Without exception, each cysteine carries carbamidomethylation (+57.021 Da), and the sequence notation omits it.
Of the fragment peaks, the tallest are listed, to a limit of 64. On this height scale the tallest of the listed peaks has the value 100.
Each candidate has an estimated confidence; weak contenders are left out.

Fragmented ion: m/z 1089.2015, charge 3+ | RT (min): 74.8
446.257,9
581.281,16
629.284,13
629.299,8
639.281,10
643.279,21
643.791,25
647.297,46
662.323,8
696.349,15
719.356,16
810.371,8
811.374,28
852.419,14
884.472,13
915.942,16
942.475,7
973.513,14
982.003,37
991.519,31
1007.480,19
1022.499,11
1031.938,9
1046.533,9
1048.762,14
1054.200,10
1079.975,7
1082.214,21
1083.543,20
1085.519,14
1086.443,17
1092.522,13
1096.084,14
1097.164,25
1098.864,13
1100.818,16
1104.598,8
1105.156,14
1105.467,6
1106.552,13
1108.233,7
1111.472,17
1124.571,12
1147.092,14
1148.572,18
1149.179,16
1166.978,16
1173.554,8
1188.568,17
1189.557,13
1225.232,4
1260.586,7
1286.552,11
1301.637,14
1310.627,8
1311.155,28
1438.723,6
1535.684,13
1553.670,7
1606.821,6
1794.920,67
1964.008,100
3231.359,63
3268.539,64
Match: unassigned
Neutral mass: 3264.583 Da

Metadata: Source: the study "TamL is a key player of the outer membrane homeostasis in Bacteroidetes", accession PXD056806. This sample is of Flavobacterium johnsoniae origin. The sample: medium: CYE medium. Digestion enzyme: trypsin. Instrument for these spectra: timsTOF Pro.